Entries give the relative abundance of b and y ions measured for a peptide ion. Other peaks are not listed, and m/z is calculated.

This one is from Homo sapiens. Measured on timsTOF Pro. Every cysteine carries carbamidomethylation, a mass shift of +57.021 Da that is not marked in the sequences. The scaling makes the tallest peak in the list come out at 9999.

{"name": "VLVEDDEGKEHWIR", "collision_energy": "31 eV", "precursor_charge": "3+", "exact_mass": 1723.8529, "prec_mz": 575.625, "peaks": {"463.254": [1413, "y7^2+"], "474.282": [3383, "y3"], "611.341": [9999, "y4"], "642.802": [7475, "y10^2+"], "707.323": [7778, "y11^2+"], "719.336": [2878, "b12^2+"], "740.384": [9193, "y5"], "756.857": [9896, "y12^2+"], "813.400": [4394, "y13^2+"], "868.479": [4948, "y6"], "925.500": [3383, "y7"], "1054.543": [3586, "y8"], "1169.570": [2474, "y9"], "1284.597": [3737, "y10"], "1413.639": [4646, "y11"]}}

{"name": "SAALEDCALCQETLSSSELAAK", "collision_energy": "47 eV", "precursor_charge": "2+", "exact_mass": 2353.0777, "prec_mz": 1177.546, "peaks": {"472.240": [9149, "b5"], "618.346": [3728, "y6"], "705.378": [7709, "y7"], "747.298": [4238, "b7"], "792.410": [9999, "y8"], "818.335": [7372, "b8"], "931.419": [6186, "b9"], "1006.542": [4746, "y10"], "1091.450": [8642, "b10"], "1263.643": [3220, "y12"], "1348.551": [1949, "b12"], "1423.673": [3728, "y13"], "1536.757": [3474, "y14"]}}

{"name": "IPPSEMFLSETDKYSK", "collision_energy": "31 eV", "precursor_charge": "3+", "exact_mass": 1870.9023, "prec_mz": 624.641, "peaks": {"397.208": [6976, "y3"], "479.230": [8159, "y8^2+"], "640.330": [4606, "y5"], "674.826": [7174, "y11^2+"], "739.348": [9999, "y12^2+"], "741.378": [7961, "y6"], "782.864": [9014, "y13^2+"], "802.380": [4012, "b7"], "831.390": [8683, "y14^2+"], "870.420": [2894, "y7"], "879.916": [3817, "y15^2+"], "957.452": [3354, "y8"], "1217.605": [4079, "y10"]}}

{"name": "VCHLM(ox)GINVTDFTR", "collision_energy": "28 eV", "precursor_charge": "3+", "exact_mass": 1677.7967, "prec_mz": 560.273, "peaks": {"357.657": [4392, "b6^2+"], "397.165": [4438, "b3"], "423.235": [5981, "y3"], "471.220": [7851, "b8^2+"], "510.249": [4438, "b4"], "511.767": [1822, "y9^2+"], "538.262": [4484, "y4"], "639.310": [9999, "y5"], "657.285": [2290, "b5"], "714.306": [3271, "b6"], "738.378": [6074, "y6"], "827.390": [3083, "b7"], "852.421": [6542, "y7"], "941.433": [3178, "b8"], "1022.527": [2524, "y9"], "1040.502": [2290, "b9"]}}

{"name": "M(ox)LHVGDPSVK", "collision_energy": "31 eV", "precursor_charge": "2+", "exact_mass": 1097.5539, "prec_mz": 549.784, "peaks": {"398.186": [3916, "b3"], "430.266": [9999, "y4"], "669.302": [3132, "b6"], "701.383": [5600, "y7"], "766.355": [2529, "b7"], "838.442": [5180, "y8"]}}

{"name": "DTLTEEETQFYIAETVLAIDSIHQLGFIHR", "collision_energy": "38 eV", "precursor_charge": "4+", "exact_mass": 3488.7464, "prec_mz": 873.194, "peaks": {"431.214": [8529, "b4"], "629.352": [7524, "y5"], "718.394": [9999, "y12^2+"], "753.912": [8349, "y13^2+"], "810.454": [8349, "y14^2+"], "919.389": [5043, "b8"], "1007.553": [3669, "y8"], "1010.552": [2477, "y18^2+"], "1067.094": [8622, "y19^2+"], "1357.579": [4587, "b11"]}}

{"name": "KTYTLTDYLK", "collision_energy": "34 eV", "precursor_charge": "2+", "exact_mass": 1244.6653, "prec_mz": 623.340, "peaks": {"260.197": [7734, "y2"], "393.213": [5000, "b3"], "423.260": [3313, "y3"], "494.261": [2325, "b4"], "538.287": [4011, "y4"], "607.345": [4011, "b5"], "639.335": [3779, "y5"], "708.393": [2441, "b6"], "752.419": [2500, "y6"], "823.420": [7035, "b7"], "853.467": [9999, "y7"], "986.483": [3198, "b8"], "1016.530": [7265, "y8"], "1099.567": [6396, "b9"], "1117.578": [3257, "y9"]}}

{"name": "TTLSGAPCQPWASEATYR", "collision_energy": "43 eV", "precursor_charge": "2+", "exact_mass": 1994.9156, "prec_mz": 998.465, "peaks": {"316.187": [9999, "b3"], "531.277": [7143, "b6"], "639.310": [6235, "y5"], "726.342": [5454, "y6"], "788.361": [3960, "b8"], "797.379": [6689, "y7"], "916.419": [2793, "b9"], "1080.511": [6362, "y9"], "1199.551": [3117, "b11"], "1465.653": [5781, "y12"], "1593.711": [5063, "y14"]}}

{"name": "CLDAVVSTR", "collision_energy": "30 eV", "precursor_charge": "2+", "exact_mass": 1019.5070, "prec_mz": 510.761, "peaks": {"274.122": [5615, "b2"], "363.199": [6713, "y3"], "389.149": [6918, "b3"], "460.186": [5888, "b4"], "462.267": [6440, "y4"], "561.336": [8149, "y5"], "632.373": [8490, "y6"], "747.400": [9999, "y7"], "846.403": [4726, "b8"], "860.484": [6508, "y8"]}}

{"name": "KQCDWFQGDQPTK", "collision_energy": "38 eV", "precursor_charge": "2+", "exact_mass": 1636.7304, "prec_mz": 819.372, "peaks": {"345.213": [9428, "y3"], "417.191": [2276, "b3"], "473.272": [1544, "y4"], "532.218": [6991, "b4"], "588.299": [9999, "y5"], "645.320": [813, "y6"], "718.298": [8456, "b5"], "773.379": [8129, "y7"], "1106.526": [9184, "y9"], "1165.473": [4797, "b9"]}}

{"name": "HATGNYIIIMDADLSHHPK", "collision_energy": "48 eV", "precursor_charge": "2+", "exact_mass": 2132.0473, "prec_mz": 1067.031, "peaks": {"367.172": [7880, "b4"], "381.224": [5253, "y3"], "481.215": [4233, "b5"], "605.315": [2700, "y5"], "644.279": [9999, "b6"], "718.399": [5473, "y6"], "757.363": [3869, "b7"], "870.447": [7665, "b8"], "904.464": [4233, "y8"], "983.531": [2335, "b9"], "1150.531": [4670, "y10"], "1229.598": [5034, "b11"], "1263.615": [3139, "y11"], "1376.699": [4306, "y12"], "1528.746": [730, "b14"], "1615.778": [2263, "b15"]}}

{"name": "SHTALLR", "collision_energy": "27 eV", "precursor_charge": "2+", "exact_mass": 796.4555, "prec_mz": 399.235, "peaks": {"225.098": [7040, "b2"], "326.146": [773, "b3"], "397.183": [2746, "b4"], "401.287": [2267, "y3"], "472.324": [1387, "y4"], "510.267": [2293, "b5"], "573.372": [9999, "y5"], "710.431": [2453, "y6"]}}